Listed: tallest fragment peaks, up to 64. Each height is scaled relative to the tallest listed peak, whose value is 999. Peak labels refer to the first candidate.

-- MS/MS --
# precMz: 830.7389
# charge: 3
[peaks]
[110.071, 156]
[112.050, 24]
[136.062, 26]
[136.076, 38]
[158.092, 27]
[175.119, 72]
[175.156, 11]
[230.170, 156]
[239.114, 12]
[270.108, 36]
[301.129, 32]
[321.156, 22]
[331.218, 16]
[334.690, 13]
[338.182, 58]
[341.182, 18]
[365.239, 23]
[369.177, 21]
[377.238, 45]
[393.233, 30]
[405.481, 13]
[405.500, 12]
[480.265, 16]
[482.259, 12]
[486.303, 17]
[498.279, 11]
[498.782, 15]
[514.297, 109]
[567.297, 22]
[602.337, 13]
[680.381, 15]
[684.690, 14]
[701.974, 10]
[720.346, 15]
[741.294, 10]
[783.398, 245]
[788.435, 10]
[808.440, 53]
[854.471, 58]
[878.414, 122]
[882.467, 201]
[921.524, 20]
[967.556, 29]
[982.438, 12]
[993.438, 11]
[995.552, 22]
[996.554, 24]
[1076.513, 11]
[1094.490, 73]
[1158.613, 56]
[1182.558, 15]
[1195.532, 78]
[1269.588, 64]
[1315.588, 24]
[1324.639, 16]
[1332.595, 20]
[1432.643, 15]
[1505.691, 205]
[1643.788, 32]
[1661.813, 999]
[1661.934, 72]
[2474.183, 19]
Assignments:
- 783.40: b(5)
- 882.47: b(6)
- 230.17: tag ion
- 110.07: imm(H)
- 878.41: y(9)
- 514.30: b(2)
- 1195.53: y(12)
- 1094.49: y(11)
- 175.12: y(1)
- 854.47: a(6)
- 1158.61: b(8)
- 377.24: b(1)
- 136.08: imm(Y)
- 270.11: internal-PGD
- 967.56: a(7)
- 158.09: y(1)-NH3
- 996.55: b(7) iso1
- 995.55: b(7)
- 369.18: internal-PGDV
- 1332.60: y(13)
- 486.30: a(2)
- 720.35: y(7)
- 334.69: b(4)^2+
- 482.26: internal-PGDVI
- 993.44: y(10)
- 498.28: b(7)^2+
First choice: (tmt)-FHPGDVIYHTTDGTGGC(cam)ISAR - firm
Elemental formula: C105[13C]4H165N30[15N]O34S | Precursor error: -0.5 ppm | Matched intensity: 46% | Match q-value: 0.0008 | Stretches of unproven order: P3-G4, G13-T14, G15-A20

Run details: Source organism: Homo sapiens. Sample conditions: material: esophageal biopsy; multiplexed: Barrett's esophagus, paired adjacent normal and non-Barrett's control biopsies. Protease used: trypsin. Instrument: Q Exactive HF-X. Peaks come from MaxQuant's processed lists, in which most multiply charged fragments are given as 1+.